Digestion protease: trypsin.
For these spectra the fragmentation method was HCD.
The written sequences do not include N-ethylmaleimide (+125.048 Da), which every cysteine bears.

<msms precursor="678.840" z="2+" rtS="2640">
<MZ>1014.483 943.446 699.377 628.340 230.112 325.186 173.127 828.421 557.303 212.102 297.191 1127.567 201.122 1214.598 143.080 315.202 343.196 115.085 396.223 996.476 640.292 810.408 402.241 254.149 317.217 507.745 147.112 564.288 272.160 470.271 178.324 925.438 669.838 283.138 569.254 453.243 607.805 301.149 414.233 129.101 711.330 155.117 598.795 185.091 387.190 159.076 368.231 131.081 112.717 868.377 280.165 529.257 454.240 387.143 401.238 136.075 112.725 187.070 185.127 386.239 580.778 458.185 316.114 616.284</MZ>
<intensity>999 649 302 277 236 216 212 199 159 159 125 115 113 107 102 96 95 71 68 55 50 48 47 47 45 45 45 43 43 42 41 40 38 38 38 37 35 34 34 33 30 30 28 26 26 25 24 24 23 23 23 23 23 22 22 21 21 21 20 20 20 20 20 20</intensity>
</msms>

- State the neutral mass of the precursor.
  The neutral mass is 1355.665 Da, from (m/z − 1.00728) × 2.

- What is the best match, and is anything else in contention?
  AASIADEAASH(+15.99)GLK (0.90)

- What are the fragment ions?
  147.112 is y1+; 317.217 is y3+; 470.271 is y4+; 557.303 is y5+; 628.340 is y6+; 699.377 is y7+; 828.421 is y8+; 943.446 is y9+; 1014.483 is y10+; 507.745 is y10++; 1127.567 is y11+; 564.288 is y11++; 1214.598 is y12+; 607.805 is y12++; 143.080 is b2+; 230.112 is b3+; 343.196 is b4+; 414.233 is b5+; 529.257 is b6+; 129.101 is y1-H2O+; 453.243 is y4-NH3+; 810.408 is y8-H2O+; 925.438 is y9-H2O+; 996.476 is y10-H2O+; 598.795 is y12-H2O++; 212.102 is b3-H2O+; 325.186 is b4-H2O+; 396.223 is b5-H2O+; 640.292 is b7-H2O+; 711.330 is b8-H2O+; 115.085 is a2+; 315.202 is a4+; 386.239 is a5+; 669.838 is precursor-H2O++; 131.081 is int AS-CO; 159.076 is int AS; 173.127 is int SI-CO; 185.127 is int IA; 187.070 is int AD; 201.122 is int SI; 254.149 is int ASI-H2O; 272.160 is int ASI; 316.114 is int ADE

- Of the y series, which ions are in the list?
  y1, y3, y4, y5, y6, y7, y8, y9, y10, y11 and y12.